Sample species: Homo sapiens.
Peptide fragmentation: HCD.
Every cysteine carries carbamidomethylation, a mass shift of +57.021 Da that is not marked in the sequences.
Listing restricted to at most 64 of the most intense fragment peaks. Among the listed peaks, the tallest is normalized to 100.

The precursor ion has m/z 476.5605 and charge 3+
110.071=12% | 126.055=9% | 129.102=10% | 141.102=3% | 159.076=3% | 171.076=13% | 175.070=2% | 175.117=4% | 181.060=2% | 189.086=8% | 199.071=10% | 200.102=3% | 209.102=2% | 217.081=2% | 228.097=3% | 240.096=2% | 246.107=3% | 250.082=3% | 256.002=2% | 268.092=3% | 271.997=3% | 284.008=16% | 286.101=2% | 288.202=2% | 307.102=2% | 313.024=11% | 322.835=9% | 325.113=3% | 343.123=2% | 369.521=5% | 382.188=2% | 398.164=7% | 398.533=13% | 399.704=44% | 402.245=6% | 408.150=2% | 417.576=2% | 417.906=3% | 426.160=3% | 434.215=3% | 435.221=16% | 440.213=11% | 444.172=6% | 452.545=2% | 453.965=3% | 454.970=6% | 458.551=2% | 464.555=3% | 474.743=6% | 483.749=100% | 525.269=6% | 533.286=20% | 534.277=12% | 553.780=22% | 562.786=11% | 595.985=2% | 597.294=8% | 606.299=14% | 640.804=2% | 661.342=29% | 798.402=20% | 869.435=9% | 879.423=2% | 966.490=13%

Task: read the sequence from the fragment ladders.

For precursor m/z 476.5605 and charge 3+: neutral mass 1426.660 Da.

y series, read from the C-terminus, starting from water plus a proton (19.018):
y1 175.117: +156.099 = R
y2 288.202: +113.085 = L/I
y3 402.245: +114.043 = N
y4 533.286: +131.041 = M
y5 661.342: +128.056 = Q
y6 798.402: +137.060 = H
y7 869.435: +71.033 = A
y8 966.490: +97.055 = P
From the final y ion to the whole peptide (MH+): 461.18 = residues left unassigned

These steps get as far as {461.18}PAHQMNLR, leaving the gaps open. Mass does not tell L from I, so L stands for either.

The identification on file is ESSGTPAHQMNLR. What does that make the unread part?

461.18: ESSGT, 461.176 by calculation
Peptide mass: 1426.662 Da (calculated).

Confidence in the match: 99%
Ion assignments: H immonium at 110.071, int(GT) at 159.076, int(SS) at 175.070, y1 at 175.117, a2 at 189.086, b2-H2O at 199.071, int(AH) at 209.102, b2 at 217.081, int(SGT-H2O) at 228.097, int(SGT) at 246.107, b3-H2O at 286.101, y2 at 288.202, b4-H2O at 343.123, y6++ at 399.704, y3 at 402.245, int(PAHQ) at 434.215, y7++ at 435.221, b5-H2O at 444.172, y8++ at 483.749, y9-H2O++ at 525.269, y4 at 533.286, y9++ at 534.277, y10-H2O++ at 553.780, y10++ at 562.786, y11-H2O++ at 597.294, y11++ at 606.299, y12-H2O++ at 640.804, y5 at 661.342, y6 at 798.402, y7 at 869.435, y8 at 966.490